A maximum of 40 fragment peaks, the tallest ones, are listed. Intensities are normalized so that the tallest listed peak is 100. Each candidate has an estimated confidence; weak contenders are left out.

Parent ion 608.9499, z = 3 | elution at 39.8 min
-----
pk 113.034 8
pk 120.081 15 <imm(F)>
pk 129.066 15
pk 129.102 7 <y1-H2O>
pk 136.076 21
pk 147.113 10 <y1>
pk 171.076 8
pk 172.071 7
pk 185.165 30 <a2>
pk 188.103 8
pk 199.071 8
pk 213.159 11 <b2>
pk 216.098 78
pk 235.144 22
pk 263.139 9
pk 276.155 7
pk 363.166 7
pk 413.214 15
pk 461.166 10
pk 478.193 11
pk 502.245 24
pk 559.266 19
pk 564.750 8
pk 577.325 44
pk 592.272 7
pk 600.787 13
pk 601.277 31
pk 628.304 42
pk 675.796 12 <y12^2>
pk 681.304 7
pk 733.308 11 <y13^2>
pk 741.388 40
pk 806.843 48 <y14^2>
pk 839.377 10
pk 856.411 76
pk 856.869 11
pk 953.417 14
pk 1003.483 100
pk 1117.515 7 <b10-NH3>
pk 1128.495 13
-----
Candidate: IVFDGHEAHQTC(+57.02)EGPK
Confidence in the match: 90%
Alternatives: none close
PTMs: carbamidomethylation on C12; Formula: C78H117N23O26S; Calculated monoisotopic mass: 1823.8261 Da; Precursor error: +1.0 ppm; Bond coverage: 4 of 15; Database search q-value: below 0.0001; Observed mass: 1823.828 Da; Stretches of unproven order: I1-V2, G5-P15
Looks chimeric with: TNFDLSQHEK, 2+, precursor 609.79. Ions: b2 216.098, y2 276.155, b3 363.166, y3 413.214, b4 478.193, y5 628.304, y6 741.388, y7 856.411, y8 1003.483

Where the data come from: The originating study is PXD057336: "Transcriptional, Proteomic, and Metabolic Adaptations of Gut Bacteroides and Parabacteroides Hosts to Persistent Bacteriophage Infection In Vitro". Peptides were produced with trypsin as the protease. For these measurements the instrument was Orbitrap Exploris 480 and fragmentation was done by HCD.